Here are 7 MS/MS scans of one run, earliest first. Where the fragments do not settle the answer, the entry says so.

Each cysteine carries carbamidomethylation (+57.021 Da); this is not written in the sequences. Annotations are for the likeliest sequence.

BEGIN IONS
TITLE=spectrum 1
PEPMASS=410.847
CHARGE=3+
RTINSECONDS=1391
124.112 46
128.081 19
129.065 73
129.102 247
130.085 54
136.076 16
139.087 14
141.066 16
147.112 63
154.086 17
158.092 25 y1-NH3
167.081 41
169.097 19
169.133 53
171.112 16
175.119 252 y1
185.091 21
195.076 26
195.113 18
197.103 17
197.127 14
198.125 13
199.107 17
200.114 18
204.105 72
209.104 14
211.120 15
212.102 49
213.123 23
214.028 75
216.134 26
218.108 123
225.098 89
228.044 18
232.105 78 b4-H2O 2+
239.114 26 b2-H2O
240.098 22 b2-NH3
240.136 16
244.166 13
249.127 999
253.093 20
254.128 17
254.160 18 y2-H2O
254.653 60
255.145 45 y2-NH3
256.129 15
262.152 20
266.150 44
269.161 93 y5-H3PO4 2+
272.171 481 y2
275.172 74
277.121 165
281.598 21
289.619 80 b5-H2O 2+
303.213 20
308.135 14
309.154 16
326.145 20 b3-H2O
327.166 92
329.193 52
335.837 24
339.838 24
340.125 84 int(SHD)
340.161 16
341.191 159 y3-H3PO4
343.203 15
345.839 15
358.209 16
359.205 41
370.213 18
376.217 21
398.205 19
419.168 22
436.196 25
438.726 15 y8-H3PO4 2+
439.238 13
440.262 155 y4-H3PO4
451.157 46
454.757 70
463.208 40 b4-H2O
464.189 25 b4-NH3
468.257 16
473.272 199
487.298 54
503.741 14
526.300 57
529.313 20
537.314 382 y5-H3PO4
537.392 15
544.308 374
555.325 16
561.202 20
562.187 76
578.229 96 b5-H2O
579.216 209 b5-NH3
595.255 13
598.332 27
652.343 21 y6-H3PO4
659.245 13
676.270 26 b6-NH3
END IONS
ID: QQSHDPVS[Phospho]PR [almost certain]
Mods: phosphorylation on S8 | Explained intensity: 35% | From protein: WW domain-containing adapter protein with coiled-coil (Wac, Q924H7) | Species: Mus musculus | Stretches of unproven order: Q1-S8

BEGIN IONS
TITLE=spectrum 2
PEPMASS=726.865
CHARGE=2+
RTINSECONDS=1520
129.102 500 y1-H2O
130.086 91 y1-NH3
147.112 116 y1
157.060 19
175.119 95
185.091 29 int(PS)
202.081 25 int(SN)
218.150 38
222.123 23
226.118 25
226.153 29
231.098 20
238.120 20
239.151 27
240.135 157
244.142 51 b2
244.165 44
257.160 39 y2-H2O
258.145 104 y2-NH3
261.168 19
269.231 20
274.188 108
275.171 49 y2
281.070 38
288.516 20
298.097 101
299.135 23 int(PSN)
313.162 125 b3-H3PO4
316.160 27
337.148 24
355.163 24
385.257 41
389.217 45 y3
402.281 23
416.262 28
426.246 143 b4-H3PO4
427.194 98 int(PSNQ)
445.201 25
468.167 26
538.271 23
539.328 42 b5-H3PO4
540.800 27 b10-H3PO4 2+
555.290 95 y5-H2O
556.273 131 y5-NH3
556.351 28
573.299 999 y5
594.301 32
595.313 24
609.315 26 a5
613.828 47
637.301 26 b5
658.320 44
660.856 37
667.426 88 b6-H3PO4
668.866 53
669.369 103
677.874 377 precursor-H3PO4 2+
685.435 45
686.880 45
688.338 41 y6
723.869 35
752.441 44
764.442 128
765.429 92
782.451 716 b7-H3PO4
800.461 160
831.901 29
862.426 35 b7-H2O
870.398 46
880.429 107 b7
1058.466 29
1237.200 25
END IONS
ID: RSS[Phospho]IIKDPSNQK [highly likely] / RS[Phospho]SIIKDPSNQK [less likely]
The fragments leave the site open.
Mods: phosphorylation on S3 | Explained intensity: 66% | From protein: Inactive phospholipase C-like protein 1 (Plcl1, Q3USB7) | Species: Mus musculus | Stretches of unproven order: R1-S2, S3-I5, P8-S9

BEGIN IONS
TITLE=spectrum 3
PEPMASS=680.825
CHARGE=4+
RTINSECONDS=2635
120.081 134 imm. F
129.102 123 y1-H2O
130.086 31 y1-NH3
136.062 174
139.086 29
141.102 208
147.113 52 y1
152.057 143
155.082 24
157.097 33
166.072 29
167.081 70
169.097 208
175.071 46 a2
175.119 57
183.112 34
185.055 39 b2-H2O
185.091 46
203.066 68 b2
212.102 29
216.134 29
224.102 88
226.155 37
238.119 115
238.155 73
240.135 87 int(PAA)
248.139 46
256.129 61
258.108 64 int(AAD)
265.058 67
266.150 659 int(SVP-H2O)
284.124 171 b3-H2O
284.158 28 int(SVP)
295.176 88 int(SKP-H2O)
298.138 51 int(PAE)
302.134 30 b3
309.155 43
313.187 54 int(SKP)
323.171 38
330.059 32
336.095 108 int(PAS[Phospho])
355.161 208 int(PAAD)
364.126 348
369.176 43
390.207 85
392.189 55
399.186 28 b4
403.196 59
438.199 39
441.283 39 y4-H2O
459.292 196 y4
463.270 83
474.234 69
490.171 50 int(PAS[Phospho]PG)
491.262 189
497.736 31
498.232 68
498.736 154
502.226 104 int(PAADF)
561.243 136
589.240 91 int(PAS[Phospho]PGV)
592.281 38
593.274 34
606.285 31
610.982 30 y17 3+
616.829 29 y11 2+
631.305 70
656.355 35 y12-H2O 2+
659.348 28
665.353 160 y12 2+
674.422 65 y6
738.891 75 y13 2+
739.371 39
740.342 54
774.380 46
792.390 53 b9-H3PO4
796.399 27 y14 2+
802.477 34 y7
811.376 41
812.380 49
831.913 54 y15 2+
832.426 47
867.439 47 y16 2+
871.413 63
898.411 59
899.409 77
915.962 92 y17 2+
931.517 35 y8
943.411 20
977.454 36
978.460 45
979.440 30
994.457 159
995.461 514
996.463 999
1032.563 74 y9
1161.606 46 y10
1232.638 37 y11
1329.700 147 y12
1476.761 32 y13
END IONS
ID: DSVPAS[Phospho]PGVPAADFPAETEQSKPSKK [almost certain]
Mods: phosphorylation on S6 | Explained intensity: 39% | From protein: DNA topoisomerase 2-alpha (Top2a, Q01320) | Species: Mus musculus | Stretches of unproven order: D1-S2, A5-V9, S21-K22, P23-K25

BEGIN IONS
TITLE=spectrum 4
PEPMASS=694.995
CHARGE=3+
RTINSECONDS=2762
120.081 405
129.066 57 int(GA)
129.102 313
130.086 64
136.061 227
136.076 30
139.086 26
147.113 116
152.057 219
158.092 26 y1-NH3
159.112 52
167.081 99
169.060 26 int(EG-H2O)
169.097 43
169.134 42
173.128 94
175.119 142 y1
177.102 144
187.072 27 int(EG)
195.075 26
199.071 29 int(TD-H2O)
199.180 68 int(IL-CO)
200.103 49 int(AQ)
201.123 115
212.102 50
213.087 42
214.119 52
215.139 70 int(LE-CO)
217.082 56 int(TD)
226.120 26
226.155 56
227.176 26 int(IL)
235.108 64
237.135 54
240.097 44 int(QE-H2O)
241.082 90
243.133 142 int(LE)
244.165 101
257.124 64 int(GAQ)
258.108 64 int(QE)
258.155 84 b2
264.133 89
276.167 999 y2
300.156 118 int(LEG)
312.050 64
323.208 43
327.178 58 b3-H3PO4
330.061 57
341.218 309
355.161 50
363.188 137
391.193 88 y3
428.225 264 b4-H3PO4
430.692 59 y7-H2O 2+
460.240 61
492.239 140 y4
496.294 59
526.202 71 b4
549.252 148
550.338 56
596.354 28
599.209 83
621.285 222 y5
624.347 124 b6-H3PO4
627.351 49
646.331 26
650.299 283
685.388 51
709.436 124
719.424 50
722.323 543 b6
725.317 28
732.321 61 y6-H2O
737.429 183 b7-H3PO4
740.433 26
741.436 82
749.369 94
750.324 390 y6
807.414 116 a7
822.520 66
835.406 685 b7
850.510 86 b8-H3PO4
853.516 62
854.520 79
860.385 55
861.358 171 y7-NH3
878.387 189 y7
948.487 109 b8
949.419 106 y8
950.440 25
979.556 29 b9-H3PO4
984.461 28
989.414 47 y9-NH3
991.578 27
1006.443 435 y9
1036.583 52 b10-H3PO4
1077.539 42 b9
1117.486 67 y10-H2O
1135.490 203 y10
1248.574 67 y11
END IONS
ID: RTS[Phospho]TPVILEGAQEETDTR [about even] / RTST[Phospho]PVILEGAQEETDTR [less likely] / RT[Phospho]STPVILEGAQEETDTR [less likely]
The fragments leave the site open.
From protein: Biorientation of chromosomes in cell division protein 1-like 1 (Bod1l, E9Q6J5) | Species: Mus musculus

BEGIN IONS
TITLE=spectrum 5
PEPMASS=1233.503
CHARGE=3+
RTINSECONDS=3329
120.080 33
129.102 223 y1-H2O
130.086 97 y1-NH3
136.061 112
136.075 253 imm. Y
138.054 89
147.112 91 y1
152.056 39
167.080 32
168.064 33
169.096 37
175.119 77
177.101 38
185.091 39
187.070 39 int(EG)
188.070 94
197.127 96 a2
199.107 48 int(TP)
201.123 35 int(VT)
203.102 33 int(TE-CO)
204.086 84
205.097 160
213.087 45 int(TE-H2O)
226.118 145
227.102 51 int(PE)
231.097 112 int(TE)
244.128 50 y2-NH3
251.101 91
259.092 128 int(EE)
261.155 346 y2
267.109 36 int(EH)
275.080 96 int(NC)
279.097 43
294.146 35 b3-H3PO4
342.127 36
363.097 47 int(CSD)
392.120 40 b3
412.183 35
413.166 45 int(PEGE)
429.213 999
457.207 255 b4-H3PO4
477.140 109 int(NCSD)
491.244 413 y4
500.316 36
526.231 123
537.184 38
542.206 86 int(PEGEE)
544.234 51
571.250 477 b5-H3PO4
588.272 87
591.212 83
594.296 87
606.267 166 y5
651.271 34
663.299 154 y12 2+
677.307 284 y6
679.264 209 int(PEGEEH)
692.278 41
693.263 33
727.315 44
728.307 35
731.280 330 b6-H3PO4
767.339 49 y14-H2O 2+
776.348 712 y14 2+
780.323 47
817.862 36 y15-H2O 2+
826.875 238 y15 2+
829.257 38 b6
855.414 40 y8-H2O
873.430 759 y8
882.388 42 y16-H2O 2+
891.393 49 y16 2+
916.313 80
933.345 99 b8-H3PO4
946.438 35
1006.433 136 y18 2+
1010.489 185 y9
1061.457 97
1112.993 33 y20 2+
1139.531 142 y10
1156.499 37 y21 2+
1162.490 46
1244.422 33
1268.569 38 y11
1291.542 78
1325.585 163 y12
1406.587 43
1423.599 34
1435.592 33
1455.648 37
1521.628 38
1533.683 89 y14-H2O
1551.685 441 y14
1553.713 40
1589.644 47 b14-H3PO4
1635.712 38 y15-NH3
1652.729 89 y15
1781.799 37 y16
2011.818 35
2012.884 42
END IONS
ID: [Gln->pyro-Glu]-QIS[Phospho]YNCSDLDQSNVTEETPEGEEHPVADTENK [almost certain]
Mods: cyclisation to pyroglutamate on the N-terminus and phosphorylation on S3 | Explained intensity: 69% | From protein: SERPINE1 mRNA-binding protein 1 (Serbp1, Q9CY58) | Species: Mus musculus | Stretches of unproven order: Q1-S3, Y4-C6, S7-Q11, N13-V14, T15-E16, P19-E20, P25-V26, T29-E30

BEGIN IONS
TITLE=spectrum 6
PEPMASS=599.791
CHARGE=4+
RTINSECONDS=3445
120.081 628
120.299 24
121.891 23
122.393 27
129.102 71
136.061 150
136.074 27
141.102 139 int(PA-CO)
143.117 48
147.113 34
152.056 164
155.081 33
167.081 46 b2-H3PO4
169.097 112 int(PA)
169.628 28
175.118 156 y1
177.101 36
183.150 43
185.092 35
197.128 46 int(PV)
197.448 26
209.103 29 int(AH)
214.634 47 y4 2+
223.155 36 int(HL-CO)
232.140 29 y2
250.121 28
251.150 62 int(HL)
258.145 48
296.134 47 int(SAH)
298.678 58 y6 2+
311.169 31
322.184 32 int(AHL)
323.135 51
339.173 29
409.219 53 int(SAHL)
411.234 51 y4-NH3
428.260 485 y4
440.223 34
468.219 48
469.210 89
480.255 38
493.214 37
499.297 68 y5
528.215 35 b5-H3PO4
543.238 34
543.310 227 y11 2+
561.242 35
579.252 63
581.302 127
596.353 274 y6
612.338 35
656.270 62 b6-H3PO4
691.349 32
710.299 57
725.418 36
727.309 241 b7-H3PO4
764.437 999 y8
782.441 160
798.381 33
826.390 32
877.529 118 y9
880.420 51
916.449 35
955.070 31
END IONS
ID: S[Phospho]PTMEQAVQTASAHLPAPAPVGR [highly likely]
Mods: phosphorylation on S1 | Explained intensity: 57% | From protein: Protein LSM14 homolog A (Lsm14a, Q8K2F8) | Species: Mus musculus | Stretches of unproven order: S1-S12, A13-H14, P16-A17, P20-V21

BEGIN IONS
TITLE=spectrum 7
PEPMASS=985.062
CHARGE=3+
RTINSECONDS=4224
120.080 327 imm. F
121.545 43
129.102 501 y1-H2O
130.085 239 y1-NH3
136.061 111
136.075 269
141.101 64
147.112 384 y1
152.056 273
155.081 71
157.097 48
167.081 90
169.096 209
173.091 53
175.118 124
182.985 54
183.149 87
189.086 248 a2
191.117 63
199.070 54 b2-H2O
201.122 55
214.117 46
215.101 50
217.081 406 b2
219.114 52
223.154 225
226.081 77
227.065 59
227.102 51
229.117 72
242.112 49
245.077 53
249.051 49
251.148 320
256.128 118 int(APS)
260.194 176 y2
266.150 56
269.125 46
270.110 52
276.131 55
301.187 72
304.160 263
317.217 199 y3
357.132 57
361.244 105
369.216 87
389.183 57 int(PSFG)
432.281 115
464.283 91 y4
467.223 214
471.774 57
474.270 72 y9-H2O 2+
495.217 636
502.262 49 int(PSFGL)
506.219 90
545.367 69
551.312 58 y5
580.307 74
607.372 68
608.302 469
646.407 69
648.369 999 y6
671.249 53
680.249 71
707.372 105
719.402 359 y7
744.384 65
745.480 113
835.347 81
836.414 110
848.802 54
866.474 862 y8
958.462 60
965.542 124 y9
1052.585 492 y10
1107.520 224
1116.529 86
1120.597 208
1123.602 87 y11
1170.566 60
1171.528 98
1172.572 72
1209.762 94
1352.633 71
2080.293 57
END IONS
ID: SEDDS[Phospho]AKFDS[Phospho]NEEDTASVFAPSFGLK [more likely than not] / SEDDS[Phospho]AKFDSNEEDT[Phospho]ASVFAPSFGLK [less likely]
The fragments leave the site open.

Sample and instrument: The sample originates from Mus musculus. Experimental condition: extract: phosphopeptides (titanium dioxide enrichment). Digested with trypsin. The data come from Q Exactive.